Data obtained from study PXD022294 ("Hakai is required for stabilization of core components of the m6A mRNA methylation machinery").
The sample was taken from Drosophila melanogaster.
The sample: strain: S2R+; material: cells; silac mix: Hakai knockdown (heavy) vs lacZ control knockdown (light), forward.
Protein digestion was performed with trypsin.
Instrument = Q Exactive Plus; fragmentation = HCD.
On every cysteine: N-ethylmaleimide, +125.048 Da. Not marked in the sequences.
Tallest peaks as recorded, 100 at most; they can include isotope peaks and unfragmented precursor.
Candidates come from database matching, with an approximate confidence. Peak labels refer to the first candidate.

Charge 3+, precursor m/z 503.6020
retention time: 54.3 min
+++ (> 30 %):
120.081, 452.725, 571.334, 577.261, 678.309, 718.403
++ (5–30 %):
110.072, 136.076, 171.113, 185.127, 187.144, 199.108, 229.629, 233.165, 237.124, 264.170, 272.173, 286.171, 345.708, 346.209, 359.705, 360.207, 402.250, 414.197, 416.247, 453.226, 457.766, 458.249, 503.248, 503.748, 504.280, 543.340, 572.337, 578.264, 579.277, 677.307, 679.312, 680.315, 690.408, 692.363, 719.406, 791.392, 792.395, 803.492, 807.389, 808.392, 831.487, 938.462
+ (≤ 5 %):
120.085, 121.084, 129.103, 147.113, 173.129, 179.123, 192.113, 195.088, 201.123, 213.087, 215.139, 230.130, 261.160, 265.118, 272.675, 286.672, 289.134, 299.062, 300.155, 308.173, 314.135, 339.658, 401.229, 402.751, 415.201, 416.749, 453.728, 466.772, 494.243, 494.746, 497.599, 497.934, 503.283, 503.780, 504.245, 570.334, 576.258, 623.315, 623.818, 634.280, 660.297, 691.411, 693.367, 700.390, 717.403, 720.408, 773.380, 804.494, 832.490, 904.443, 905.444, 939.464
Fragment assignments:
m/z 678.309: y5
m/z 718.403: b6
m/z 577.261: y4
m/z 120.081: imm(F)
m/z 571.334: b5
m/z 791.392: y6
m/z 359.705: b6 2+
m/z 679.312: y5 iso1
m/z 286.171: b5 2+
m/z 264.170: b2
m/z 719.406: b6 iso1
m/z 414.197: y3
m/z 185.127: y1
m/z 458.249: b4
m/z 938.462: y7
m/z 690.408: a6
m/z 229.629: b4 2+
m/z 543.340: a5
m/z 831.487: b7
m/z 233.165: internal-LF-CO
m/z 171.113: internal-GL
m/z 136.076: imm(Y)
m/z 237.124: internal-TY-CO
m/z 792.395: y6 iso1
m/z 360.207: b6 2+ iso1
m/z 578.264: y4 iso1
m/z 803.492: a7
m/z 572.337: b5 iso1
m/z 187.144: internal-IT-CO
m/z 416.247: b7 2+
m/z 457.766: b8-H2O 2+
m/z 110.072: imm(H)
m/z 680.315: y5 iso2
m/z 939.464: y7 iso1
m/z 286.672: b5 2+ iso1
m/z 215.139: internal-IT
m/z 339.658: y5 2+
m/z 832.490: b7 iso1
m/z 401.229: b3
m/z 121.084: imm(F) iso1
m/z 466.772: b8 2+
m/z 195.088: internal-HG
m/z 720.408: b6 iso2
m/z 691.411: a6 iso1
m/z 497.599: prec-H2O 3+
m/z 261.160: internal-LF
m/z 192.113: b3-H2O 2+
m/z 773.380: y6-H2O
m/z 265.118: internal-TY
m/z 289.134: y4 2+
m/z 623.315: y10 2+
m/z 660.297: y5-H2O
m/z 416.749: b7 2+ iso1
m/z 623.818: y10 2+ iso1
m/z 230.130: b4 2+ iso1
m/z 415.201: y3 iso1
m/z 804.494: a7 iso1
m/z 300.155: y2
m/z 700.390: b6-H2O
m/z 308.173: internal-HGL
m/z 497.934: prec-H2O 3+ iso1
What it could be:
1) R[Label:13C(6)15N(4)]PHGLFITYNDR[Label:13C(6)15N(4)]: 99%
PTMs: a heavy SILAC label on R1 and a heavy SILAC label on R12; Intensity explained: 73%; Bonds covered: 10 of 11; Protein: Malic enzyme (Men-b, E1JIZ4); Position in protein: 157-168; Protein's organism: Drosophila melanogaster; Order not fixed by the main ion series: R1-P2